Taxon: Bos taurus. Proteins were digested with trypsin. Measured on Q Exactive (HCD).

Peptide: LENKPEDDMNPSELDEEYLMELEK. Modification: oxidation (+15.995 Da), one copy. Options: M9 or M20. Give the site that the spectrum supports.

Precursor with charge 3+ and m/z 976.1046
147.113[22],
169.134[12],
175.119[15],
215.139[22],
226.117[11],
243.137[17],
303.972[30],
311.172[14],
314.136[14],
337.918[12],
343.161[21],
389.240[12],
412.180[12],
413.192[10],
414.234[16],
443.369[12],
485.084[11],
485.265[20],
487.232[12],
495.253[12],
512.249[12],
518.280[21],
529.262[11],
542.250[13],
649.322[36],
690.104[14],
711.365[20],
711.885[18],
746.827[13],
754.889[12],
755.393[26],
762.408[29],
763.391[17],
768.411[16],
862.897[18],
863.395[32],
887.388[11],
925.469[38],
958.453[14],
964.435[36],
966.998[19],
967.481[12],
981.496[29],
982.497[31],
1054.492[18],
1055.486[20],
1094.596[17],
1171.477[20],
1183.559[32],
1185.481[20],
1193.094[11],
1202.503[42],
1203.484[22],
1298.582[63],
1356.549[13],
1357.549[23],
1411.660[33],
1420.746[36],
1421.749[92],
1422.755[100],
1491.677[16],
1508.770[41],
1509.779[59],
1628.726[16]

A modification at M9 accounts for y7 at 925.469, b10 at 1202.503 and y10 at 1298.582, whereas one at M20 does not. M9 is the modified position, so the peptide reads LENKPEDDM[Oxidation]NPSELDEEYLMELEK.

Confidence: 99%
Peaks accounted for:
- 147.113: y1
- 215.139: a2
- 243.137: b2
- 314.136: int PSE
- 389.240: y3
- 485.265: b4
- 518.280: y4
- 649.322: y5
- 711.365: b6
- 762.408: y6
- 862.897: y14^2
- 863.395: y14^2 isotope
- 925.469: y7
- 1183.559: y9
- 1185.481: b10-NH3
- 1202.503: b10
- 1298.582: y10
- 1411.660: y11
- 1628.726: b14